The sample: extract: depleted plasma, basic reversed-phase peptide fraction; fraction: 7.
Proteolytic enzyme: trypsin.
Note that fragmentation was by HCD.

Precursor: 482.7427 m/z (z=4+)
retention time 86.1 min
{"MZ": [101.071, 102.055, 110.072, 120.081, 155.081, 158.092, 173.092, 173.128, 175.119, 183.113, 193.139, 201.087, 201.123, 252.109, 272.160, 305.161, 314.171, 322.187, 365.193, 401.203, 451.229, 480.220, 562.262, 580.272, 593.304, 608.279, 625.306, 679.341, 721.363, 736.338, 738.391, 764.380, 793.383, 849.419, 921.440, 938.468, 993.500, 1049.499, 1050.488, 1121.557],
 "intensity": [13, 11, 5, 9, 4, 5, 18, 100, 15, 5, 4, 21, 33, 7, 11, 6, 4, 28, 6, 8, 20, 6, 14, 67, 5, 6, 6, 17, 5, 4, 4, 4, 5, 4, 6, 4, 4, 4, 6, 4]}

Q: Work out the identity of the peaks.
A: [(175.119, "y1 +R"), (322.187, "y2 +F"), (451.229, "y3 +E"), (580.272, "y4 +E"), (679.341, "y5 +V"), (1050.488, "y8 +DQQ"), (764.380, "y13++"), (201.123, "b2 +SL"), (272.160, "b3 +A"), (401.203, "b4 +E"), (993.500, "b10"), (1121.557, "b11 +Q"), (625.306, "b12++ +Q"), (158.092, "y1-NH3"), (305.161, "y2-NH3"), (562.262, "y4-H2O"), (183.113, "b2-H2O"), (173.128, "a2"), (173.092, "internal AE-CO"), (201.087, "internal AE"), (252.109, "internal GGH"), (314.171, "internal LAE"), (365.193, "internal LGGH"), (101.071, "imm. Q"), (102.055, "imm. E"), (110.072, "imm. H"), (120.081, "imm. F")]

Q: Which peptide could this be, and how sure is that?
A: SLAELGGHLDQQVEEFR (secure, 99%)

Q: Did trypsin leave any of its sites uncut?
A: Zero missed sites.